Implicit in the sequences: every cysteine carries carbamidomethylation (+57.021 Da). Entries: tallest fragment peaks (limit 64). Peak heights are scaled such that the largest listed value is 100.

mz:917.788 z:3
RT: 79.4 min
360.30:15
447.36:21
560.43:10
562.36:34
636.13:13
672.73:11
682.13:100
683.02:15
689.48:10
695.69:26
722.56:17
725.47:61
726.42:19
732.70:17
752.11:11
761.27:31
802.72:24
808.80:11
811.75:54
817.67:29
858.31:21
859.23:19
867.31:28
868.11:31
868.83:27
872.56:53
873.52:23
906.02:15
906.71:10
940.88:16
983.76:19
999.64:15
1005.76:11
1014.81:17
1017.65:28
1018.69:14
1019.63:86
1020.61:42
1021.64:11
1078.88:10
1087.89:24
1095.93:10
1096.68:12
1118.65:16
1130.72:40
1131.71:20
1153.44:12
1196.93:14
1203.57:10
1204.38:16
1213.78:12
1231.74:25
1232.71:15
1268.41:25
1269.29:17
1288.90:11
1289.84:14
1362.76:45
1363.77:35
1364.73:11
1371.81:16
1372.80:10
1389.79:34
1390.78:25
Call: VVETMEQSLLTGTPFVFFYDSGGAR - 99%
Calculated monoisotopic mass: 2750.3262 Da | Bond coverage: 14 of 24 | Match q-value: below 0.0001 | Protein: Methylmalonyl-CoA carboxyltransferase (H641_04588, U1EZ43) | Position in protein: 120-144 | Taxon: Cutibacterium granulosum | Neutral mass: 2750.342 Da | Residues whose order the peaks leave open: V1-M5, Q7-L9, P14-F15, G22-R25
Assignments: y12++ at 682.13 | y9 at 1019.63 | y7 at 725.47 | y15++ at 811.75 | y8 at 872.56 | y12 at 1362.76 | y9 isotope at 1020.61 | b10 at 1130.72 | y12 isotope at 1363.77 | b13 at 1389.79 | y6 at 562.36 | y14++ at 761.27 | y16++ at 868.11 | b15++ at 817.67 | b9 at 1017.65 | b16++ at 867.31 | b13++ at 695.69 | b11 at 1231.74 | y23-H2O++ at 1268.41 | b13 isotope at 1390.78 | y8 isotope at 873.52 | y5 at 447.36 | b16-H2O++ at 858.31 | b10 isotope at 1131.71 | y7 isotope at 726.42 | y13++ at 732.70 | y10 at 1118.65 | b17++ at 940.88 | b13-H2O at 1371.81 | y4 at 360.30 | b9-H2O at 999.64 | b11 isotope at 1232.71 | b9 isotope at 1018.69 | b21++ at 1196.93 | b12-H2O++ at 636.13 | y20++ at 1096.68 | b11-H2O at 1213.78 | b20++ or y21-H2O++ at 1153.44 | y14-H2O++ at 752.11 | b6 at 689.48 | b19++ at 1095.93 | b5 at 560.43 | b13-H2O isotope at 1372.80

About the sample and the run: The sample material stems from Cutibacterium granulosum DSM 20700. For digestion, trypsin was used. Acquisition: CID on Orbitrap Fusion Lumos. Expect fragment mass errors of up to 0.5 m/z.